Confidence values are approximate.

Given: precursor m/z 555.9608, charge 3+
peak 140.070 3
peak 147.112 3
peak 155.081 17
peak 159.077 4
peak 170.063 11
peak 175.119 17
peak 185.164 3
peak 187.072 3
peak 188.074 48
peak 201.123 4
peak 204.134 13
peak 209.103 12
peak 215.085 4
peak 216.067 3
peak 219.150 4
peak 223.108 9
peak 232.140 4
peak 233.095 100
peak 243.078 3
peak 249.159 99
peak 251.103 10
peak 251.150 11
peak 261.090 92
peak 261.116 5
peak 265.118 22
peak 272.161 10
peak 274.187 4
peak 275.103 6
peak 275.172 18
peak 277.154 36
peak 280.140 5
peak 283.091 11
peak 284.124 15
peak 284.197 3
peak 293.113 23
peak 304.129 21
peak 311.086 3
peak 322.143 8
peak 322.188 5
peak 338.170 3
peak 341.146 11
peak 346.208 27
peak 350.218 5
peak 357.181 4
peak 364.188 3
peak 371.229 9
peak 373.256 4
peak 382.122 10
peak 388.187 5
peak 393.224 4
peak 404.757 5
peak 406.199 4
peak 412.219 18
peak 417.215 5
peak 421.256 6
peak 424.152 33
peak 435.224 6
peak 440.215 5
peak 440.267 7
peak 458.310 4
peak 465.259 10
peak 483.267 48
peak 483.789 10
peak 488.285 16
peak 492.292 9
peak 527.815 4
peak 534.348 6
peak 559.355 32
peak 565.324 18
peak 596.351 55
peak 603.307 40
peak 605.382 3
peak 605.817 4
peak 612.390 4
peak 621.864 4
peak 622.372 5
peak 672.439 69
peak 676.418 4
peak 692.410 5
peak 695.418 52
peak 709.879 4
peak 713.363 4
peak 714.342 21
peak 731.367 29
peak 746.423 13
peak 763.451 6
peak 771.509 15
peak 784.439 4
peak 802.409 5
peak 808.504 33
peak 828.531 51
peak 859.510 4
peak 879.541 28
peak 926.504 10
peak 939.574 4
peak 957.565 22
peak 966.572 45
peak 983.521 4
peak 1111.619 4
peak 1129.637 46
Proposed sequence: MEYIYSALVLHAAGK - 99%
PTMs: none | Calculated mass: 1664.8596 Da | Precursor mass error: +0.6 ppm | Explained intensity: 59% | Protein match: Large ribosomal subunit protein P1 (rpl12p, R9T4G7) | Residues: 1-15 | Observed mass: 1664.861 Da | Residues the ladder does not order: M1-E2
Explained peaks: 147.112 = y1; 159.077 = SA internal; 204.134 = y2; 209.103 = HA internal; 223.108 = YS-CO internal; 233.095 = a2; 243.078 = b2-H2O; 249.159 = YI-CO internal; 251.103 = YS internal; 251.150 = LH internal; 261.090 = b2; 265.118 = EY-CO internal; 272.161 = SAL internal; 275.103 = EY-H2O internal; 275.172 = y3; 277.154 = YI internal; 280.140 = HAA internal; 284.197 = ALV internal; 293.113 = EY internal; 322.188 = LHA internal; 346.208 = y4; 350.218 = VLH internal; 364.188 = IYS internal; 371.229 = SALV internal; 388.187 = EYI-H2O internal; 393.224 = LHAA internal; 404.757 = y8^2; 406.199 = EYI internal; 421.256 = VLHA internal; 424.152 = b3; 435.224 = IYSA internal; 440.215 = YIY internal; 483.267 = y5; 483.789 = y10^2; 565.324 = y11^2; 596.351 = y6; 621.864 = y12^2; 695.418 = y7; 808.504 = y8; 879.541 = y9; 966.572 = y10; 1111.619 = y11-H2O; 1129.637 = y11

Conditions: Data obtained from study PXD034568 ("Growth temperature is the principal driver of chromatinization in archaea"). The protease used was trypsin. The spectra come from Q Exactive, and fragmentation was by HCD.